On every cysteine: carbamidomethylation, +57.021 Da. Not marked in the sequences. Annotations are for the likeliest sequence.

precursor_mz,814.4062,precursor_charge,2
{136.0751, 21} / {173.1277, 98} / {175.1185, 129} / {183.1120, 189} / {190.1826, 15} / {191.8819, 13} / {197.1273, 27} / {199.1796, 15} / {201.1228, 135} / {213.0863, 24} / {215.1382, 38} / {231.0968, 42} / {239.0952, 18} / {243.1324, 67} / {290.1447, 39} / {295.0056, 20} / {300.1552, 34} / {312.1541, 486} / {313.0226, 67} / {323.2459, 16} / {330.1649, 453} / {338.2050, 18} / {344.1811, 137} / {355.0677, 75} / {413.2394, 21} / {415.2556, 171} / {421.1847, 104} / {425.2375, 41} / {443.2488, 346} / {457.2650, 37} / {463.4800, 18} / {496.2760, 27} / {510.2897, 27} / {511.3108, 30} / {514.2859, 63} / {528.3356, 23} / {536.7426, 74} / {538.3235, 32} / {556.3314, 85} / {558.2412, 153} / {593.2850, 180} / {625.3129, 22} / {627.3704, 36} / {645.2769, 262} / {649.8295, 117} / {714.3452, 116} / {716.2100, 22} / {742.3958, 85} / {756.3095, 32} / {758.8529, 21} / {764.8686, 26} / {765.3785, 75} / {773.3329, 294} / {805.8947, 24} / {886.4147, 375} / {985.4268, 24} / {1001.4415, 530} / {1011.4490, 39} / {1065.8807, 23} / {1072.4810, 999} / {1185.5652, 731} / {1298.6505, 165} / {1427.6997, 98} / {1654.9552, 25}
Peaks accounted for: 173.1277 = a2, 175.1185 = y1, 183.1120 = b2-H2O, 201.1228 = b2, 213.0863 = internal TE-H2O, 215.1382 = internal EI-CO, 231.0968 = internal TE, 243.1324 = internal EI, 290.1447 = y2, 300.1552 = internal LAD, 312.1541 = b3-H2O, 330.1649 = b3, 344.1811 = internal TEI, 413.2394 = internal ILAD, 415.2556 = a4, 421.1847 = y3, 425.2375 = b4-H2O, 443.2488 = b4, 457.2650 = internal TEIL, 528.3356 = a5, 536.7426 = y9^2+, 538.3235 = b5-H2O, 556.3314 = b5, 558.2412 = y4, 593.2850 = y10^2+, 627.3704 = b6, 645.2769 = y5, 649.8295 = y11^2+, 714.3452 = y12^2+, 742.3958 = b7, 756.3095 = y6-NH3, 764.8686 = y13^2+, 773.3329 = y6, 805.8947 = precursor-NH3^2+, 886.4147 = y7, 1001.4415 = y8, 1072.4810 = y9, 1185.5652 = y10, 1298.6505 = y11, 1427.6997 = y12
Putative peptide: VTEILADIQSHMDR (confidence 0.99)
PTMs: none
Matched intensity: 91%
Bonds covered: 13 of 13
Protein: Tripartite motif-containing protein 44 (TRIM44, Q96DX7)
Protein positions: 292-305
Protein's organism: Homo sapiens
Precursor neutral mass: 1626.798 Da

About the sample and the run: Derived from Homo sapiens. MS/MS fragmentation: HCD.